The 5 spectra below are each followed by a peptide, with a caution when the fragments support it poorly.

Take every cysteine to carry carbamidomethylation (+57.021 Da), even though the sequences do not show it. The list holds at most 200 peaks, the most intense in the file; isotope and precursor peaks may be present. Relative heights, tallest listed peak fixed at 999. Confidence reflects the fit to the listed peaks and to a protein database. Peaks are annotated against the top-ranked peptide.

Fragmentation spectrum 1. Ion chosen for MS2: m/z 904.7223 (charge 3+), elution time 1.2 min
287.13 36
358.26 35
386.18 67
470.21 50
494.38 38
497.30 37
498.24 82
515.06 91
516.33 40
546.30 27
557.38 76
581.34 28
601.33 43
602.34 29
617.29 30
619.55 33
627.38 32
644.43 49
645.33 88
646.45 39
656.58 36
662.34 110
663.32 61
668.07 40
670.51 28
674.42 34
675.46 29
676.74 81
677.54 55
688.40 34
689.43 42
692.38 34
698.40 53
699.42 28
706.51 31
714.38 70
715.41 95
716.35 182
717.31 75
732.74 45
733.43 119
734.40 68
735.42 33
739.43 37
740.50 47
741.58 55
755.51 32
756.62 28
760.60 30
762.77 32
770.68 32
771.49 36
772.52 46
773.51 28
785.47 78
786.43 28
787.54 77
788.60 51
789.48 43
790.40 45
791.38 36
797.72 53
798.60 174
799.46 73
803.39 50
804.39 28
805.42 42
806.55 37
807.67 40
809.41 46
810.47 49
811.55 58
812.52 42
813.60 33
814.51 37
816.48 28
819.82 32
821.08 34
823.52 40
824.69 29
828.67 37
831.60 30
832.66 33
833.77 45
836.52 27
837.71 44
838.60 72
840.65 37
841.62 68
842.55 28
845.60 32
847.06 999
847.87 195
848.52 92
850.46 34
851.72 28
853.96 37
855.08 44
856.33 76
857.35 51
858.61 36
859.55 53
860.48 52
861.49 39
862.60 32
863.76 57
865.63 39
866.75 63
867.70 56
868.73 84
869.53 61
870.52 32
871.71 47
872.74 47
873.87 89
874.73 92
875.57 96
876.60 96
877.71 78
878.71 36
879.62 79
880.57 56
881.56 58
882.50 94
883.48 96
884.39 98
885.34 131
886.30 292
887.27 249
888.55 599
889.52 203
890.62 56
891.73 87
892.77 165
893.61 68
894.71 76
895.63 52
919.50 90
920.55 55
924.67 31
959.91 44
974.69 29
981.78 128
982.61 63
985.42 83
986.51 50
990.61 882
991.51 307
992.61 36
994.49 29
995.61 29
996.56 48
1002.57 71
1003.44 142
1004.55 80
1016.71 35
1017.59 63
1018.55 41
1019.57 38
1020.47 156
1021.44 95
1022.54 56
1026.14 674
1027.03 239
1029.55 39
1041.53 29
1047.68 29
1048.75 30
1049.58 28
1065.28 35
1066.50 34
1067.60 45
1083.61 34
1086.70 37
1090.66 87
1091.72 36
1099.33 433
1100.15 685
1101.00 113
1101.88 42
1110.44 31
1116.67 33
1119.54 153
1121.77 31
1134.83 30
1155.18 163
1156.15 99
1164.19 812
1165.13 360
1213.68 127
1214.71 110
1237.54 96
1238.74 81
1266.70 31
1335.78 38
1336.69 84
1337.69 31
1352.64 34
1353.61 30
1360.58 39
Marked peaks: 714.38 -> y6, 886.30 -> y8 +TA, 985.42 -> y9 +V, 1237.54 -> y11 +HD, 1352.64 -> y12 +N(deam), 676.74 -> y12 2+, 798.60 -> y14 2+ +NE, 847.06 -> y15 2+ +P, 990.61 -> y17 2+ +WT, 1026.14 -> y18 2+ +A, 1099.33 -> y19 2+ +F, 1164.19 -> y20 2+ +E, 1213.68 -> y21 2+ +V, 287.13 -> b3 +DGN, 386.18 -> b4 +V, 515.06 -> b5 +E, 662.34 -> b6 +F, 919.50 -> b8 +AW, 1020.47 -> b9 +T, 1360.58 -> b12 +PNE, 888.55 -> y16-H2O 2+, 1090.66 -> y19-H2O 2+, 1155.18 -> y20-H2O 2+, 498.24 -> b5-NH3, 716.35 -> b7-NH3, 1003.44 -> b9-NH3, 733.43 -> b7 or y19 3+, 663.32 -> b6 iso1, 717.31 -> b7-NH3 iso1, 920.55 -> b8 iso1, 986.51 -> y9 iso1, 1004.55 -> b9-NH3 iso1, 1021.44 -> b9 iso1, 1353.61 -> y12 iso1
Suggested sequence: DGNVEFAWTPNEN(deam)HDVTAGYGFDR
How sure: 60%
Alternatives: DGNVEFAWTPN(deam)ENHDVTAGYGFDR - 30%

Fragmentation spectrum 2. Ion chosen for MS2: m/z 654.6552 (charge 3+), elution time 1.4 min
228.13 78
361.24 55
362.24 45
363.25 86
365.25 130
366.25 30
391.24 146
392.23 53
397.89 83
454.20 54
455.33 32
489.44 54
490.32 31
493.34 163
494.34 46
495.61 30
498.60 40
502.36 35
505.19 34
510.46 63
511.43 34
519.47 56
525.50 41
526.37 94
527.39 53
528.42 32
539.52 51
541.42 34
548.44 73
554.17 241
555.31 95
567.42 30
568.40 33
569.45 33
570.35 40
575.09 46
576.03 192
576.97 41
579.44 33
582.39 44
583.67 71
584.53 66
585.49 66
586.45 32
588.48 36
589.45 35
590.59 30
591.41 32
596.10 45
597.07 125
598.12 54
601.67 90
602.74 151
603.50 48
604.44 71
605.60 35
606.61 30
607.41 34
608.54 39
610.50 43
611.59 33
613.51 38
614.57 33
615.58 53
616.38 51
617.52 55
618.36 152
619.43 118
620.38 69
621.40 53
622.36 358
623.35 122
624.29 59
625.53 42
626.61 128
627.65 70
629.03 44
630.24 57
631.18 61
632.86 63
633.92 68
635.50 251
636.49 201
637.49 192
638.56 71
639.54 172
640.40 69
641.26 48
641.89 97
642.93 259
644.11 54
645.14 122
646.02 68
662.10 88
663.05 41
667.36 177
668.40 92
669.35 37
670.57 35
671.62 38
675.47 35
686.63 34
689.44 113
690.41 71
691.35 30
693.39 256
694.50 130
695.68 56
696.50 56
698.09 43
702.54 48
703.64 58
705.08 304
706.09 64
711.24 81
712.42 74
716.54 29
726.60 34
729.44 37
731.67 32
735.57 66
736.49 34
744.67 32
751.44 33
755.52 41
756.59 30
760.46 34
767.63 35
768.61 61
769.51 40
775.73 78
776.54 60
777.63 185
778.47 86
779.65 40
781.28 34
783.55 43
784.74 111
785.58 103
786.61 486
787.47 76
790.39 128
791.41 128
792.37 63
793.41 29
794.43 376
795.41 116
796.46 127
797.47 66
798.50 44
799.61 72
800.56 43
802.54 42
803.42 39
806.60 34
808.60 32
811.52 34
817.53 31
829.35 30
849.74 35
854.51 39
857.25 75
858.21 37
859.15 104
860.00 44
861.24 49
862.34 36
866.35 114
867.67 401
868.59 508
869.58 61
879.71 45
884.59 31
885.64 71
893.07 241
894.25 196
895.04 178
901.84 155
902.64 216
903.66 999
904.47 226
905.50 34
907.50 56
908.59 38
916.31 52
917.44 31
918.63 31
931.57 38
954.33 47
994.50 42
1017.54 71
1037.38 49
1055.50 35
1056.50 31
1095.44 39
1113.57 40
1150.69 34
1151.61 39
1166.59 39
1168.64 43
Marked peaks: 365.25 -> y2 +W(kyn)R, 493.34 -> y3 +Q, 622.36 -> y4 +E, 693.39 -> y5 +A, 794.43 -> y6 +T, 397.89 -> y6 2+, 907.50 -> y7 +L, 1166.59 -> y10 +AST, 705.08 -> y12 2+ +IE, 786.61 -> y13 2+ +Y, 903.66 -> y15 2+ +AY, 391.24 -> b4, 554.17 -> b5 +Y, 667.36 -> b6 +I, 796.46 -> b7 +E, 1168.64 -> b11, 635.50 -> b12 2+ +T, 777.63 -> y13-H2O 2+, 859.15 -> y14-H2O 2+, 576.03 -> b11-H2O 2+, 626.61 -> b12-H2O 2+, 662.10 -> b13-H2O 2+, 790.39 -> b15-H2O 2+, 363.25 -> a4, 526.37 -> a5, 867.67 -> y14 2+ or b8, 366.25 -> y2 iso1, 392.23 -> b4 iso1, 494.34 -> y3 iso1, 555.31 -> b5 iso1, 623.35 -> y4 iso1, 668.40 -> b6 iso1, 694.50 -> y5 iso1, 795.41 -> y6 iso1, 797.47 -> b7 iso1, 908.59 -> y7 iso1
Suggested sequence: GVAYYIEASTLTAEQW(kyn)R
How sure: 90%
Alternatives: none
Calculated monoisotopic mass: 1960.9531 Da | Bonds covered: 11 of 16 | Residues the ladder does not order: G1-V2, A3-Y4, A8-T10, W16-R17

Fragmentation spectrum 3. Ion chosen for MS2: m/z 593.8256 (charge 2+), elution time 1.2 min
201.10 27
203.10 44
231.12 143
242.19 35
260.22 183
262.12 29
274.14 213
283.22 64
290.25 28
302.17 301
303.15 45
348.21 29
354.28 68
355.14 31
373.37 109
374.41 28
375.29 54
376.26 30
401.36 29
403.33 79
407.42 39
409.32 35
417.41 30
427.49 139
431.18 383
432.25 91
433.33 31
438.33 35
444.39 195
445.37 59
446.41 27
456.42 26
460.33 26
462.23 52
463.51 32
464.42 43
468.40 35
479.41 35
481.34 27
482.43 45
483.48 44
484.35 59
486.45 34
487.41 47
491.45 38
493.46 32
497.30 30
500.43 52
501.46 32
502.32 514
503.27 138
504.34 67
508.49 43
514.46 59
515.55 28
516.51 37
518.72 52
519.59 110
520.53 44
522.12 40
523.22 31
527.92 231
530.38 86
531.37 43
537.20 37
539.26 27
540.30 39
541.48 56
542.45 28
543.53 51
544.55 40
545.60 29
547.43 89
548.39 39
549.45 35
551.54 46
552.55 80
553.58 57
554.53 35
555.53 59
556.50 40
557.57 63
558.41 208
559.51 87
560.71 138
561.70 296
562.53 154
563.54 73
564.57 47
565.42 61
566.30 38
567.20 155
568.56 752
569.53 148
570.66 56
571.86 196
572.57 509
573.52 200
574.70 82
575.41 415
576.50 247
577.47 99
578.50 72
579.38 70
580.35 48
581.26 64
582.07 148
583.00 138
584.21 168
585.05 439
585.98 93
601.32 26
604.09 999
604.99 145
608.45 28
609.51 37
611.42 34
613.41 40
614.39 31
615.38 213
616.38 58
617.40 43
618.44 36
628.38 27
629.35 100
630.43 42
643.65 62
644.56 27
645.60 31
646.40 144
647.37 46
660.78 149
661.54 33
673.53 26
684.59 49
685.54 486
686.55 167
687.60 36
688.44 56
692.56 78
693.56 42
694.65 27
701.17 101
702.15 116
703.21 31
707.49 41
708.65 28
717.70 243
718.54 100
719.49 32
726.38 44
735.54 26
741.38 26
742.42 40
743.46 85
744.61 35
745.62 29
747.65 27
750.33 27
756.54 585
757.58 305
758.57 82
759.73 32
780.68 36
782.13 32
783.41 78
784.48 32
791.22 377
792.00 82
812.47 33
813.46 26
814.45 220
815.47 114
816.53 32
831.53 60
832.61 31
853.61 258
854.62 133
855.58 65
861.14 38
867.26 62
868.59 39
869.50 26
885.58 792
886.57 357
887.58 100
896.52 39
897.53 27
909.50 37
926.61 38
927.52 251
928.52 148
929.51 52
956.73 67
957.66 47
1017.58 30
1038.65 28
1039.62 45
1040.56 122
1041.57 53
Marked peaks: 260.22 -> y2 +LK, 373.37 -> y3 +L, 444.39 -> y4 +A, 572.57 -> y5 +Q, 685.54 -> y6 +I, 756.54 -> y7 +A, 885.58 -> y8 +E, 231.12 -> b2 +(ac)-MG, 302.17 -> b3 +A, 431.18 -> b4 +E, 502.32 -> b5 +A, 615.38 -> b6 +I, 743.46 -> b7 +Q, 814.45 -> b8 +A, 927.52 -> b9 +L, 1040.56 -> b10 +L, 726.38 -> b7-NH3, 909.50 -> b9-H2O, 203.10 -> a2, 274.14 -> a3, 585.05 -> precursor-H2O 2+, 374.41 -> y3 iso1, 432.25 -> b4 iso1, 445.37 -> y4 iso1, 503.27 -> b5 iso1, 573.52 -> y5 iso1, 616.38 -> b6 iso1, 686.55 -> y6 iso1, 744.61 -> b7 iso1, 757.58 -> y7 iso1, 815.47 -> b8 iso1, 886.57 -> y8 iso1, 928.52 -> b9 iso1, 1041.57 -> b10 iso1
Suggested sequence: (ac)-MGAEAIQALLK
How sure: 85%
Alternatives: something unlisted - 15%
Calculated monoisotopic mass: 1185.6427 Da | Bonds covered: 9 of 10 | Residues the ladder does not order: M1-G2

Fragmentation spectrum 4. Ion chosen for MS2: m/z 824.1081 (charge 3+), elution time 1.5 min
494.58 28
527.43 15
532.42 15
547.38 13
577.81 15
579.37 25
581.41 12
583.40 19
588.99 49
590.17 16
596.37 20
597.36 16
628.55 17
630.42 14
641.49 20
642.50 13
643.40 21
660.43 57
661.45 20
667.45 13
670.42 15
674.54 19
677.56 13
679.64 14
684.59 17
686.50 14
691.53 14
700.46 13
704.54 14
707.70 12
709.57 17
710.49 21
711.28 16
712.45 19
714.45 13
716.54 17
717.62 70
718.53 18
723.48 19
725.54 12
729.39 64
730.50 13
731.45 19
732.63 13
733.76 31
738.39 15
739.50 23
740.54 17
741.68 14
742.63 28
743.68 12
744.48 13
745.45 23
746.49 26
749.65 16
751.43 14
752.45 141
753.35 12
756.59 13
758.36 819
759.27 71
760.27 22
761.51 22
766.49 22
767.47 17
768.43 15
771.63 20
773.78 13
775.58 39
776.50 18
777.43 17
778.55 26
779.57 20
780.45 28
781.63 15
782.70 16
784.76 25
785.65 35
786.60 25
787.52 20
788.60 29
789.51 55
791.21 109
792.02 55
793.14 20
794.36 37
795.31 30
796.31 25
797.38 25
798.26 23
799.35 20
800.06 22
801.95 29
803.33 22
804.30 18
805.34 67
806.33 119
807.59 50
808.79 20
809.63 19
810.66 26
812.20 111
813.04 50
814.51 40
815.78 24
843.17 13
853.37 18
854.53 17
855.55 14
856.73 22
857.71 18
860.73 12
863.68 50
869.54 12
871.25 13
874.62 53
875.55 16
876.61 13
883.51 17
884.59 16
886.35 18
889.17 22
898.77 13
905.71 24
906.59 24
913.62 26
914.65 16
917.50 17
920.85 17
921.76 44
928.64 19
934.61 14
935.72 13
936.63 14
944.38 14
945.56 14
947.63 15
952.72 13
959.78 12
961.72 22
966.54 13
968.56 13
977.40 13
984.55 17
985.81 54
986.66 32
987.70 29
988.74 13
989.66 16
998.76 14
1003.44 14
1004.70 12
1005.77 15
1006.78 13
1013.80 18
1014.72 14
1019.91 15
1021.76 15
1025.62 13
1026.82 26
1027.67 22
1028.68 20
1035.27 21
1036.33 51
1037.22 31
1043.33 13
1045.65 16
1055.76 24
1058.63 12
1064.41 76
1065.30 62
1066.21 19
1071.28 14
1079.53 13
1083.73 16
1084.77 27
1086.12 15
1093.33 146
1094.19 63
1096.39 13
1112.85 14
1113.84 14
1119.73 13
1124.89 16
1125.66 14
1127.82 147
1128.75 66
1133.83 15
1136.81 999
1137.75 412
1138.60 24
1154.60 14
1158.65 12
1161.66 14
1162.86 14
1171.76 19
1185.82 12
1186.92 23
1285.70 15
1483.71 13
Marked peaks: 660.43 -> y6, 874.62 -> y8 +VD, 1093.33 -> y20 2+, 1136.81 -> y21 2+ +S, 758.36 -> y21 3+, 791.21 -> y22 3+ +V, 745.45 -> b8, 1127.82 -> y21-H2O 2+, 752.45 -> y21-H2O 3+ or y21-NH3 3+, 661.45 -> y6 iso1, 875.55 -> y8 iso1
Suggested sequence: VVSGGTEN(deam)HLFLLDLVDKNLTGK
How sure: 90%
Alternatives: none
Calculated monoisotopic mass: 2469.3115 Da | Bonds covered: 6 of 22 | Residues the ladder does not order: G4-N8, H9-L15, V16-D17, K18-K23

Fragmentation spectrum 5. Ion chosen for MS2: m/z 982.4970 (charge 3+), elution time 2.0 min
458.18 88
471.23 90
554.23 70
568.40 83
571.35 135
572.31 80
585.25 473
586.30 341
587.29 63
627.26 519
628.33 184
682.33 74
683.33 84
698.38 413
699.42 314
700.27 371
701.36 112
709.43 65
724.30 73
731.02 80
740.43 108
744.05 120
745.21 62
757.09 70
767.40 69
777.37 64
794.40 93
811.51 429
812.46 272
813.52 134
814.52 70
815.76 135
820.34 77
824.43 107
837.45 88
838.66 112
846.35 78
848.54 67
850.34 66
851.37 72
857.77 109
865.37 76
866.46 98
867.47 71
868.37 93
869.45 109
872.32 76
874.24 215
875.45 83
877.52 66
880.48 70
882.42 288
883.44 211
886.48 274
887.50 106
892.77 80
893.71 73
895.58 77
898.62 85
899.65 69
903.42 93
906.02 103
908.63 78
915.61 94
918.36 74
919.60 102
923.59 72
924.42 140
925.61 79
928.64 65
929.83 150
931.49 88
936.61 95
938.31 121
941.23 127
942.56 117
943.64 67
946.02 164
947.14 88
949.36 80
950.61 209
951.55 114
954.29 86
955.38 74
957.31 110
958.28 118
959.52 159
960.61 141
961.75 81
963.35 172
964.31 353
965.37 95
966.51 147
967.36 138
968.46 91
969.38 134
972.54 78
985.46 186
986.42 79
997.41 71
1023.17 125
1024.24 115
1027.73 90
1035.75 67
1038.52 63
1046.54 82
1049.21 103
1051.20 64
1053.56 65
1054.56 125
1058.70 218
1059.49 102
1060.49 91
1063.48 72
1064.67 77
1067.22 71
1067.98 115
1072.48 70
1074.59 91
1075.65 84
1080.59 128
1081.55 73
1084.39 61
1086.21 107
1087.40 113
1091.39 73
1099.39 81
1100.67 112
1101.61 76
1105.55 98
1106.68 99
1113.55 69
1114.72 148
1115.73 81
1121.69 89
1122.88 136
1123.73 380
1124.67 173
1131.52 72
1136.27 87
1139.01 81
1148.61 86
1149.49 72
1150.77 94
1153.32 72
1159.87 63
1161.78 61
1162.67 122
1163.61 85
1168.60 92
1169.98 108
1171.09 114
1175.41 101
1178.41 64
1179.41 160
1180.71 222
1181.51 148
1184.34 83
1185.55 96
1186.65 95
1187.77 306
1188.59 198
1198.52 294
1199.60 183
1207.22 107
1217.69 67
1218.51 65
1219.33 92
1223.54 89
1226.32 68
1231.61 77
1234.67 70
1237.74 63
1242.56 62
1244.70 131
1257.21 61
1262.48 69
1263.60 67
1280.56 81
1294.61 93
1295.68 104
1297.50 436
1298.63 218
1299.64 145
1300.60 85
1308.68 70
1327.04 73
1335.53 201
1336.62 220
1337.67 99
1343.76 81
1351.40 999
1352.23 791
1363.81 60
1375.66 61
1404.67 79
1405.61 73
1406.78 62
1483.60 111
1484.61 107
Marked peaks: 471.23 -> y4, 585.25 -> y5 +N, 698.38 -> y6 +I, 811.51 -> y7 +L, 882.42 -> y8 +A, 1185.55 -> y11 +DST, 824.43 -> y15 2+, 923.59 -> y17 2+ +VV, 1123.73 -> y20 2+ +WVN(deam), 1187.77 -> y21 2+ +E, 1244.70 -> y22 2+ +I, 1308.68 -> y23 2+ +Q, 458.18 -> b4, 571.35 -> b5 +I, 700.27 -> b6 +E, 886.48 -> b7 +W, 985.46 -> b8 +V, 1067.98 -> b19 2+, 1351.40 -> b24 2+, 794.40 -> y7-NH3, 966.51 -> y9-NH3, 1053.56 -> y10-NH3, 1168.60 -> y11-NH3, 554.23 -> b5-NH3, 682.33 -> b6-H2O, 683.33 -> b6-NH3, 868.37 -> b7-H2O, 701.36 -> b6 iso1, 812.46 -> y7 iso1, 887.50 -> b7 iso1, 986.42 -> b8 iso1
Suggested sequence: SLEQIEWVN(deam)VVGEFEDSTALINNLPK
How sure: 60%
Alternatives: SLEQIEWVNVVGEFEDSTALINNLPK isolated at M+1 - 30%

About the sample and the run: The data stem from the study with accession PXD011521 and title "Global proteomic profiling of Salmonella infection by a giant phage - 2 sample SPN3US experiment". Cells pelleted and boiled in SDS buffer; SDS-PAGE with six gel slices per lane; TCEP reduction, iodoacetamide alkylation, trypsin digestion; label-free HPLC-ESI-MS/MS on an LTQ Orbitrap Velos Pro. Proteins were subjected to digestion with trypsin. Analysis was carried out on LTQ Orbitrap Velos. Fragment m/z values are accurate only to about 0.5.